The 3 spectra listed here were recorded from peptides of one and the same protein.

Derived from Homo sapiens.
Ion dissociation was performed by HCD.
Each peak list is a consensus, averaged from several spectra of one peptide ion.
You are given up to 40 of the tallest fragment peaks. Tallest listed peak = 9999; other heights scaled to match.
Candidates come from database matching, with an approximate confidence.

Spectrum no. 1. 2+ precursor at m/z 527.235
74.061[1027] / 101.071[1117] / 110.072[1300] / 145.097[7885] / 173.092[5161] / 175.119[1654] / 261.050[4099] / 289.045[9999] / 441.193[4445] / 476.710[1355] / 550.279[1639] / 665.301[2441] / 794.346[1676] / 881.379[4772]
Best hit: TASEDSC[Carbamidomethyl]KR
ID confidence: high
Annotated peaks: 145.097 a2, 173.092 b2, 881.379 y7, 441.193 y7 2+, 665.301 y5, 794.346 y6, 175.119 y1, 550.279 y4, 476.710 y8 2+, 74.061 a1

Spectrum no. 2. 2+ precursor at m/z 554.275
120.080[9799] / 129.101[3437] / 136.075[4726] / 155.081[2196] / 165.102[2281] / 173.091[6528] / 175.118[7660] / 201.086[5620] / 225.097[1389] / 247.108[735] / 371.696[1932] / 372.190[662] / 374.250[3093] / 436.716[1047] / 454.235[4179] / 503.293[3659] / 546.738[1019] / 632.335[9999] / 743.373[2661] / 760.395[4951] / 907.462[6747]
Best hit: AEFQEEAKR
ID confidence: high
Annotated peaks: 632.335 y5, 120.080 imm F, 175.118 y1, 907.462 y7, 173.091 a2, 201.086 b2, 760.395 y6, 454.235 y7 2+, 503.293 y4, 374.250 y3, 743.373 y6-NH3, 371.696 y6-H2O 2+, 372.190 y6-NH3 2+

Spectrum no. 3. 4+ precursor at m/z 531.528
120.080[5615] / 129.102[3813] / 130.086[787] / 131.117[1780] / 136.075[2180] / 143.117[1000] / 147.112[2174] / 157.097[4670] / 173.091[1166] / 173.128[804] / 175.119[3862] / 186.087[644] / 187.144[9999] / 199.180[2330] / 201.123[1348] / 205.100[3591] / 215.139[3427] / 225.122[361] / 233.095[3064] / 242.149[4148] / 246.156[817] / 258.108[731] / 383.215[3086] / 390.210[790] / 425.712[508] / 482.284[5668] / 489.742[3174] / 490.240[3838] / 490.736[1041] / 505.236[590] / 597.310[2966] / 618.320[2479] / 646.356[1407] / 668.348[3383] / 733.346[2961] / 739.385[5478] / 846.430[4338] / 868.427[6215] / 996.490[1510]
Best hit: TMIQSPSGVILQEAADVHAR
ID confidence: high
Annotated peaks: 868.427 y8, 482.284 y4, 739.385 y7, 157.097 internal GV, 242.149 internal IQ, 175.119 y1, 490.240 y9-H2O 2+ isotope, 129.102 internal GV-CO, 205.100 a2, 668.348 y6, 489.742 y9-H2O 2+, 383.215 y3, 233.095 b2, 597.310 y5, 996.490 y9, 490.736 y9-H2O 2+ 2nd isotope, 246.156 y2, 258.108 internal QE, 425.712 y8-H2O 2+

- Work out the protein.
  Desmoplakin (DSP, P15924).